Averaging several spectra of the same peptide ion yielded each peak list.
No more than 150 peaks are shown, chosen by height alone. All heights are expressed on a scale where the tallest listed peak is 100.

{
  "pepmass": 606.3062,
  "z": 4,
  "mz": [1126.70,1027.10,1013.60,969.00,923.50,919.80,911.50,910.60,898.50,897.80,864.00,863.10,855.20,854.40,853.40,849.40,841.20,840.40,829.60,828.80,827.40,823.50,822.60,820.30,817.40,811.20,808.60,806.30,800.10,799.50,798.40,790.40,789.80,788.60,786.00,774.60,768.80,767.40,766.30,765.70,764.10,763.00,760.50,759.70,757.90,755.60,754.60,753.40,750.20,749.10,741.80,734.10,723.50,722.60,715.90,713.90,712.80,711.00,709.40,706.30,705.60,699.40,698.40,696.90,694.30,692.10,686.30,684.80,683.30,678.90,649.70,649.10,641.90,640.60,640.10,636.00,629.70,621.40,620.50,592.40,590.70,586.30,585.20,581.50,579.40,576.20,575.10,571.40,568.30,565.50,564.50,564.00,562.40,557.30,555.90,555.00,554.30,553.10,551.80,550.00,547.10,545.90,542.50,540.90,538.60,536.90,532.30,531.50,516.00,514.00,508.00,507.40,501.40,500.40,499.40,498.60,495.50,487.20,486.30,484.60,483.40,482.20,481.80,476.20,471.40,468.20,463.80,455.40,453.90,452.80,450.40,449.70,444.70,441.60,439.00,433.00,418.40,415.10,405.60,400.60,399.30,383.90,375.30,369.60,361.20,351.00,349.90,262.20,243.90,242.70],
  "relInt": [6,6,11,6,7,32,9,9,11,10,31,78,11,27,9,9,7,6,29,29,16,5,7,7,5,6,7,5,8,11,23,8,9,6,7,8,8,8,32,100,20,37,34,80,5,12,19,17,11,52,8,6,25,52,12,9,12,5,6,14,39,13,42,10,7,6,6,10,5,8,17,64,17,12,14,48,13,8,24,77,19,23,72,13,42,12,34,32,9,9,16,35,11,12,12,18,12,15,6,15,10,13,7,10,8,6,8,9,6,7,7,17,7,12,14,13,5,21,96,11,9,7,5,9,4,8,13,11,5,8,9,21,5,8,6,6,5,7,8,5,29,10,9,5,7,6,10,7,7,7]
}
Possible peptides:
  KEIEEHC(+57.02)SLLGLDAELVSHSR (99%)
Mods: carbamidomethylation on C7
Theoretical neutral mass: 2421.1958 Da
Fragment annotation:
262.20,y2
399.30,y3
486.30,y4
585.20,y5
698.40,y6
827.40,y7
898.50,y8
1013.60,y9
592.40,y11^2
749.10,y14^2
897.80,y16^2
722.60,y19^3
765.70,y20^3
766.30,b6
383.90,b6^2
463.80,b7^2
620.50,b10^2
763.00,b13^2
798.40,b14^2
863.10,b15^2
919.80,b16^2
969.00,b17^2
507.40,b8^2 or y9^2
564.00,y10^2 or b9^2
649.10,y12^2 or b11^2
705.60,y13^2 or b12^2
487.20,y4 iso1
586.30,y5 iso1
699.40,y6 iso1
767.40,b6 iso1

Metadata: The sample was prepared from Schizosaccharomyces pombe. Fragmented by CID. The fragment scans are low resolution (about ±0.5 m/z).